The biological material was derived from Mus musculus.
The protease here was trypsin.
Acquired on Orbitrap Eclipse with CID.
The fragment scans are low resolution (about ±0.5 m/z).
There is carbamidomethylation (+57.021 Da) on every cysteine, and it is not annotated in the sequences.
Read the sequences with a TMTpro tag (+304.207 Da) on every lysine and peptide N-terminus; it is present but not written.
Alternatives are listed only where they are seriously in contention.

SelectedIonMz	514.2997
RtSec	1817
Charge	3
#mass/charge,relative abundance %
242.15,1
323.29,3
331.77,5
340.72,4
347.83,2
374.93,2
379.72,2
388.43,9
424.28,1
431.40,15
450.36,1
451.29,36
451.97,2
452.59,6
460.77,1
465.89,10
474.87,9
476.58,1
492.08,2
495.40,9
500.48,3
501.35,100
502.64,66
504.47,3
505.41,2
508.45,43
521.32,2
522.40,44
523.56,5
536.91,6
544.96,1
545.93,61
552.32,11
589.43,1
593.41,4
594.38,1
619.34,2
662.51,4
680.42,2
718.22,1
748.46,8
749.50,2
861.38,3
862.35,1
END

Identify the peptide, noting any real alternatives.
NAEELQTK [98%]

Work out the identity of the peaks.
y3++	340.72
b4++	374.93
y4-H2O++	388.43
b5++	431.40
y1	451.29
b6++	495.40
p-H2O+++	508.45
b7-H2O++	536.91
b7++	545.93
y2	552.32
y3-H2O	662.51
y3	680.42
b4	748.46
b4 13C	749.50
b5	861.38
b5 13C	862.35

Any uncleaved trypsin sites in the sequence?
Count: 0.

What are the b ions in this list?
b4, b5, b6 and b7.